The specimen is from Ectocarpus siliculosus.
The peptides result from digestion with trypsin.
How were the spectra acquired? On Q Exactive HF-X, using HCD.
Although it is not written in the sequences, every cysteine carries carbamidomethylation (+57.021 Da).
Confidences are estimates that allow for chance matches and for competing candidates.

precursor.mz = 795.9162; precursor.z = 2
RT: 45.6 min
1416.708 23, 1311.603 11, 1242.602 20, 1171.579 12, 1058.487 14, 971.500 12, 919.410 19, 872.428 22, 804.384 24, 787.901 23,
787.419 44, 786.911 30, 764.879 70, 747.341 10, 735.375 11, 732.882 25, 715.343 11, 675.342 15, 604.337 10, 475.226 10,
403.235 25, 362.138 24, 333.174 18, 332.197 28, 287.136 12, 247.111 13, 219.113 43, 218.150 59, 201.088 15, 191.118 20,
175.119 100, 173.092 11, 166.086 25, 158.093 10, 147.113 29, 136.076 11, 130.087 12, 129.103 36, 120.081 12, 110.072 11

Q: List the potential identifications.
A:
1. AFIAIRDENVSAER (confidence 99%)

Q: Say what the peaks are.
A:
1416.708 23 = b13, 1311.603 11 = ?, 1242.602 20 = y11-NH3, 1171.579 12 = y10-NH3, 1058.487 14 = y9-NH3, 971.500 12 = ?, 919.410 19 = y8, 872.428 22 = ?, 804.384 24 = y7, 787.901 23 = ?,
787.419 44 = prec-H2O++ isotope, 786.911 30 = prec-H2O++, 764.879 70 = ?, 747.341 10 = ?, 735.375 11 = ?, 732.882 25 = ?, 715.343 11 = ?, 675.342 15 = y6, 604.337 10 = ?, 475.226 10 = ?,
403.235 25 = b4, 362.138 24 = ?, 333.174 18 = ?, 332.197 28 = b3, 287.136 12 = y2-NH3, 247.111 13 = ?, 219.113 43 = b2, 218.150 59 = ?, 201.088 15 = internal AE, 191.118 20 = a2,
175.119 100 = y1, 173.092 11 = internal AE-CO, 166.086 25 = ?, 158.093 10 = y1-NH3, 147.113 29 = ?, 136.076 11 = ?, 130.087 12 = ?, 129.103 36 = ?, 120.081 12 = imm F, 110.072 11 = ?
Probable second peptide in the scan: VM[Oxidation]DLM[Oxidation]VHMATVDAK (2+, m/z 796.88): y1 147.113, y2 218.150, b2 247.111, y3 333.174, b3 362.138, b4 475.226, y7 735.375, y8 872.428, y9 971.500